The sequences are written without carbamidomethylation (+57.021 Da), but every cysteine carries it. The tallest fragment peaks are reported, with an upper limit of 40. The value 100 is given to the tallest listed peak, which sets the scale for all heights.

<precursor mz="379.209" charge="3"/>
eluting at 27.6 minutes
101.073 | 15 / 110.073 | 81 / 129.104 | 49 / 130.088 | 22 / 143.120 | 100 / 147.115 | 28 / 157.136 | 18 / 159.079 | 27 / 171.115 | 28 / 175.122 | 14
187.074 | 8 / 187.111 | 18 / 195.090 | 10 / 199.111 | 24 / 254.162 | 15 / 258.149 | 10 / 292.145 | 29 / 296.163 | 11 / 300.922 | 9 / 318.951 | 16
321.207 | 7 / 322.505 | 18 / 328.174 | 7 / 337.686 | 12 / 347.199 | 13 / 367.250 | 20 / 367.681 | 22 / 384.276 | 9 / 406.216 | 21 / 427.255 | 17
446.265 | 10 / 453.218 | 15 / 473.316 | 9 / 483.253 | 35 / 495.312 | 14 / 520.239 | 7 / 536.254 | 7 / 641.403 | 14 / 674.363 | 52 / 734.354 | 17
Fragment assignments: 147.115 y1 +K; 347.199 y3 +AE; 446.265 y4 +V; 674.363 y6 +PM; 337.686 y6^2; 406.216 y7^2 +H; 483.253 y9^2 +PG; 322.505 y9^3; 171.115 b2 +AV; 129.104 y1-18; 130.088 y1-17; 258.149 y2-18; 143.120 a2; 195.090 internal-GH; 292.145 internal-PGH; 328.174 internal-PMV; 520.239 internal-PGHPM; 110.073 immonium H
Interpretation: AVPGHPMVAEK
Reliability: 0.99
Next best: none
Theoretical neutral mass: 1134.5856 Da; Matched intensity: 62%; Bonds covered: 6 of 10; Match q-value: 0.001; Specificity: one end was not made by the enzyme; Residues whose order the peaks leave open: A1-V2, P3-G4, P6-M7, A9-E10

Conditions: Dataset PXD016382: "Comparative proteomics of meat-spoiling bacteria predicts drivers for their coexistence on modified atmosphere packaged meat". Recorded for this sample: material: bacterial cells; medium: meat simulation medium; time: exponential growth phase. Proteolysis: trypsin. MS/MS on Q Exactive HF-X, fragmentation by HCD.